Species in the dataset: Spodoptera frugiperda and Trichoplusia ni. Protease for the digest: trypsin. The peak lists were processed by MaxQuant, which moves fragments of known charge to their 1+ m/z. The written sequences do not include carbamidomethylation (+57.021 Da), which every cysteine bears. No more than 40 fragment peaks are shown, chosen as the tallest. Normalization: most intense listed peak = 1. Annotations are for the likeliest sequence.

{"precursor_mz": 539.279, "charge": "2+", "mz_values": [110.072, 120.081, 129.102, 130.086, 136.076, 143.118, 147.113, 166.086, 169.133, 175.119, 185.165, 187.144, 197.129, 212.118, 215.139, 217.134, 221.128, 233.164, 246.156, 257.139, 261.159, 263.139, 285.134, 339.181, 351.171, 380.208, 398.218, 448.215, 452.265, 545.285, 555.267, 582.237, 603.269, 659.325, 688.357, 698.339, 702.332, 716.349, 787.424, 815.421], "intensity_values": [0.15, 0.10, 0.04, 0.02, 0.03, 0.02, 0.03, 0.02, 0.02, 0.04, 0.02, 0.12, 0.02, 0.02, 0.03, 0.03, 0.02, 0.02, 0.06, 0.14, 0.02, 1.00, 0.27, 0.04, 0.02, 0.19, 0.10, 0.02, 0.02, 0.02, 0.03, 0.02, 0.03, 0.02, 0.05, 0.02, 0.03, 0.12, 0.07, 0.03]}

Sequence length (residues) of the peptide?
10 residues long.

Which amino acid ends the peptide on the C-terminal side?
Residue: phenylalanine (F).

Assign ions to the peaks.
110.072 [immonium H]; 120.081 [immonium F]; 166.086 [y1]; 169.133 [int VP-CO]; 197.129 [int VP]; 233.164 [int FI-CO]; 257.139 [a2]; 261.159 [int FI]; 263.139 [y2]; 285.134 [b2]; 380.208 [b3-H2O]; 398.218 [b3]; 545.285 [b4]; 659.325 [b6]; 688.357 [a7]; 698.339 [b7-H2O]; 716.349 [b7]; 787.424 [a8]; 815.421 [b8]

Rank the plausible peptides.
HFIFGGGVPF
Conf.: 99%